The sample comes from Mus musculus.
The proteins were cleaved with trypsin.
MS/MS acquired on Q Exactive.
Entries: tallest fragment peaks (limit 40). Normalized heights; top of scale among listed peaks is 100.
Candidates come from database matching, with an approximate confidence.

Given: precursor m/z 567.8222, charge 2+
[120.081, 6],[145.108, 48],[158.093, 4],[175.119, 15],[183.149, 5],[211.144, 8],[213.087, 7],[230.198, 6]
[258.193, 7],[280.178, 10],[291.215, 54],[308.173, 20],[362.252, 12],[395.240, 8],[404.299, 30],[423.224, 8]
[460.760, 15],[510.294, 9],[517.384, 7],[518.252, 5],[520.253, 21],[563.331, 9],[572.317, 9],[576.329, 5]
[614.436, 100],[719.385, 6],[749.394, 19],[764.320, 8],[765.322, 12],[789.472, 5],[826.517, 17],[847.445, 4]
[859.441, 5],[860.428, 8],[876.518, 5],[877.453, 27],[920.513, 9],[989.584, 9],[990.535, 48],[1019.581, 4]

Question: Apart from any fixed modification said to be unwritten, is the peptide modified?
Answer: Yes, this peptide carries an iTRAQ 4-plex tag on the N-terminus.

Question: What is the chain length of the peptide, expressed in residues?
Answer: 8 residues.

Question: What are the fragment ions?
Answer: [(175.119, "y1"), (563.331, "y4"), (749.394, "y6"), (877.453, "y7"), (258.193, "b1"), (572.317, "b4"), (719.385, "b5"), (847.445, "b6"), (158.093, "y1-NH3"), (859.441, "y7-H2O"), (860.428, "y7-NH3"), (230.198, "a1"), (120.081, "immonium F"), (145.108, "cleaved tag")]

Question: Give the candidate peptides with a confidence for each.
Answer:
1) [+144.1021]-LQGEFQLR (confidence 99%)

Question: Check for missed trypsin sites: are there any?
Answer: No missed sites.

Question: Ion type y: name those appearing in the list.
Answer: y1, y4, y6 and y7.